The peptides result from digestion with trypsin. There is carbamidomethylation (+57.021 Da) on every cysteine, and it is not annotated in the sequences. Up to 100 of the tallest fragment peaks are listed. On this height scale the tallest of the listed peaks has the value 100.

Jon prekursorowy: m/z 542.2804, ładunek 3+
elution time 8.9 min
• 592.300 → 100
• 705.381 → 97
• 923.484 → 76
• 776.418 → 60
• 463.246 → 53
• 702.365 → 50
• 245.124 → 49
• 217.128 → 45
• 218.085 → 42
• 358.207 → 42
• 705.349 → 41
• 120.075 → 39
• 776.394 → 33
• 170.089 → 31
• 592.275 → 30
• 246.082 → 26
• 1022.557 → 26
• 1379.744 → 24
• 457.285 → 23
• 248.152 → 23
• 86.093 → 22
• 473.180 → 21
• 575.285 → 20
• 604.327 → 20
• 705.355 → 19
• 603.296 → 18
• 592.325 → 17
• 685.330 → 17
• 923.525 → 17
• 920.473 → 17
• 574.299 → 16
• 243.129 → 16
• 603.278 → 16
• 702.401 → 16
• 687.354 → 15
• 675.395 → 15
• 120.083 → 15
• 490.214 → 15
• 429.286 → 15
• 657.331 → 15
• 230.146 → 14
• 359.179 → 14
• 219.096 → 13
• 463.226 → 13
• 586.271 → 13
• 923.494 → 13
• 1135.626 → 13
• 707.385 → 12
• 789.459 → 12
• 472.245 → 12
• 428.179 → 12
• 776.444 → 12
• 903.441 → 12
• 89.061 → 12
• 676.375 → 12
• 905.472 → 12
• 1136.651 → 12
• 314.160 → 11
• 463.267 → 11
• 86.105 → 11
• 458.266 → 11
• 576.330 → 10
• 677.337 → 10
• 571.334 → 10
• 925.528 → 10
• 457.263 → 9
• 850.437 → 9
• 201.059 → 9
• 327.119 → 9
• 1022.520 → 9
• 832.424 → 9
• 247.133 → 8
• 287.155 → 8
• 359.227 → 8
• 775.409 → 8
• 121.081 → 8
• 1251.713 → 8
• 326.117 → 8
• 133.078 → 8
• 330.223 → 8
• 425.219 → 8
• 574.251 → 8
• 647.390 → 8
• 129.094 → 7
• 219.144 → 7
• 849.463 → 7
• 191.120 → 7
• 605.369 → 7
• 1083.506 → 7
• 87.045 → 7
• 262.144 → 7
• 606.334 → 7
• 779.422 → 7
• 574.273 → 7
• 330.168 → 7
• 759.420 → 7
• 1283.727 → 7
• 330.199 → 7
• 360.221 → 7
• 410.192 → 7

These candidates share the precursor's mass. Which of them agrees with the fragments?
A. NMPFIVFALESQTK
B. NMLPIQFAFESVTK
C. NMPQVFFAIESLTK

A

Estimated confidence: 99%
Ion assignments:
120.083	immonium F
230.146	y2-H2O
326.117	b3-NH3
330.168	internal-LES
358.207	y3-H2O
457.285	internal-PFIV
463.246	y4
473.180	b4-NH3
490.214	b4
586.271	b5-NH3
592.300	y5
603.296	b5
685.330	b6-NH3
702.365	b6
705.381	y6
776.418	y7
903.441	b8-NH3
905.472	y8-H2O
920.473	b8
923.484	y8
1022.557	y9
1135.626	y10
1379.744	y12